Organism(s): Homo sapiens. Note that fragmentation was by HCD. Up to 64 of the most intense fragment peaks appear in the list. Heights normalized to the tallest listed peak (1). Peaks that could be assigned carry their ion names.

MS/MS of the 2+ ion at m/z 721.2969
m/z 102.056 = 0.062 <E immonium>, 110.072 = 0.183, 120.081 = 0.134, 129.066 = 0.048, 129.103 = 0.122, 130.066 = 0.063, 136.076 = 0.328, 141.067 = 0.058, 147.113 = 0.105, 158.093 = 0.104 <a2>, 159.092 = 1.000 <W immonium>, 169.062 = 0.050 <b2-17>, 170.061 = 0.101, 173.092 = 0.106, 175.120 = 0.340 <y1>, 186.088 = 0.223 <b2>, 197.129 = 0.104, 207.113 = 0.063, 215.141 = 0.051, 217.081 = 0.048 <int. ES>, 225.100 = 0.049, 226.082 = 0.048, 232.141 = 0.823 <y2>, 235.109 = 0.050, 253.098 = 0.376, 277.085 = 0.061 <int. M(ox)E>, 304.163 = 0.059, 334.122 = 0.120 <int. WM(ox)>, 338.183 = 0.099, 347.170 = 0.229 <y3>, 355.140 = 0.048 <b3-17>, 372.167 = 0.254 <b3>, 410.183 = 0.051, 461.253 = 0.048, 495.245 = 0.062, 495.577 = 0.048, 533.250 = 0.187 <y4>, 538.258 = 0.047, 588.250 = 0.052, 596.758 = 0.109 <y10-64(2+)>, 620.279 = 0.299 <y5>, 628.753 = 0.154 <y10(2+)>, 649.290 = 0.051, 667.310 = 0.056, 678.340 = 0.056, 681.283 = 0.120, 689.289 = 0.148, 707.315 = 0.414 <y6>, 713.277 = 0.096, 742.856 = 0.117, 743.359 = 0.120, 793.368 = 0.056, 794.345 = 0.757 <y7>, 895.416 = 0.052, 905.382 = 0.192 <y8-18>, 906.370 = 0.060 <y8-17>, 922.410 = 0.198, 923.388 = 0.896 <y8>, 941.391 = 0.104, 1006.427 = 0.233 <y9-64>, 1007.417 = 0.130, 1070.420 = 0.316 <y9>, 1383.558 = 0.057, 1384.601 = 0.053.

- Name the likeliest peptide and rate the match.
  1. ANWM(ox)ESSSWDGR [confident, 99%]